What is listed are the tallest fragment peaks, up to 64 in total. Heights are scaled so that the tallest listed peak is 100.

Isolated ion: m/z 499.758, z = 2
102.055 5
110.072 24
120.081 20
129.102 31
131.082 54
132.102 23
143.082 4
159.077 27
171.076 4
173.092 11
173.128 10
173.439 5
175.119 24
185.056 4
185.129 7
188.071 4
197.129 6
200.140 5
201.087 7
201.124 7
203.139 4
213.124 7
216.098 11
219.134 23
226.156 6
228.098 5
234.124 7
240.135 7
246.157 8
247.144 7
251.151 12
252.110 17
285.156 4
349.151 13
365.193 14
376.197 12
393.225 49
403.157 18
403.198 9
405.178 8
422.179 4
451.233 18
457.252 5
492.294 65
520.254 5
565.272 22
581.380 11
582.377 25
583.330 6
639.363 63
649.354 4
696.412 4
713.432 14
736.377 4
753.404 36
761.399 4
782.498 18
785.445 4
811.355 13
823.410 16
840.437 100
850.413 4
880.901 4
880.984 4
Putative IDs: {"SASNFVFAR": "firm"}
Elemental formula: C45H67N13O13
Theoretical neutral mass: 997.4981 Da
Cleavages seen: 7 of 8
From protein: Insulin-like growth factor 1 receptor (IGF1R, P08069)
Protein's organism: Homo sapiens
Neutral mass: 997.501 Da
Labelled peaks:
y1	175.119
y2	246.157
y3	393.225
y4	492.294
y5	639.363
y6	753.404
y7	840.437
b2	159.077
y3-NH3	376.197
y6-NH3	736.377
y7-NH3	823.410
b3-H2O	228.098
a2	131.082
int(FV)	247.144
int(SNF)	349.151
immonium F	120.081

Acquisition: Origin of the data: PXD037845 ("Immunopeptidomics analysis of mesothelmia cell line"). The sample is from Homo sapiens. These are peptides measured without any protease digest. MS used: Orbitrap Fusion.